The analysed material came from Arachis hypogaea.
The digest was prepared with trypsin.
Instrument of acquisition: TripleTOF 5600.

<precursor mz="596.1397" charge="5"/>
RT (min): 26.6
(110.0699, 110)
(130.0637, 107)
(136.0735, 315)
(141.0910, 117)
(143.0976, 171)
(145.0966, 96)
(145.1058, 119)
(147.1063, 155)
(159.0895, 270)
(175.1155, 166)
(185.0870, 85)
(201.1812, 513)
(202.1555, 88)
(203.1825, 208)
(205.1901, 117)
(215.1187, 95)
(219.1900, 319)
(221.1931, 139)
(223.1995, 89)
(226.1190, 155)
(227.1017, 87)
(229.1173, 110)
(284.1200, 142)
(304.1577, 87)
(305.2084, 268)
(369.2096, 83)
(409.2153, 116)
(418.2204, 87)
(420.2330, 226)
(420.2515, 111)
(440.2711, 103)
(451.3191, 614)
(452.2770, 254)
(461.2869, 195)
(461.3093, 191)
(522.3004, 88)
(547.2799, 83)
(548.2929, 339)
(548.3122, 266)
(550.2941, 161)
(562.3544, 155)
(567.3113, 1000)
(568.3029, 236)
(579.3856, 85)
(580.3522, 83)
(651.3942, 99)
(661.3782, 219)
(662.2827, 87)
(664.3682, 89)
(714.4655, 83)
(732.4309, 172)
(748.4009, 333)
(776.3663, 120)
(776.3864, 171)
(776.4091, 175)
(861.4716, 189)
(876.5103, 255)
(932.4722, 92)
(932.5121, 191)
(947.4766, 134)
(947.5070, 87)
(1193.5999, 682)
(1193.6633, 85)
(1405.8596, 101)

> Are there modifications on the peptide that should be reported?
Yes. Present: an iTRAQ 8-plex tag on the N-terminus, an iTRAQ 8-plex tag on K14 and an iTRAQ 8-plex tag on K19.

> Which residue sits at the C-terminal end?
Lysine, i.e. K.

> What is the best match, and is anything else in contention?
{"[iTRAQ8plex]-FDPPEGIVLDPSPK[iTRAQ8plex]PQAEK[iTRAQ8plex]": "almost certain"}

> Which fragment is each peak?
567.31	b2
451.32	y1
876.51	y5
452.28	b1
562.35	y2-H2O
947.48	b6
1405.86	y7
651.39	y3
664.37	b3
580.35	y2

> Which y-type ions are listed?
y1, y2, y3, y5 and y7.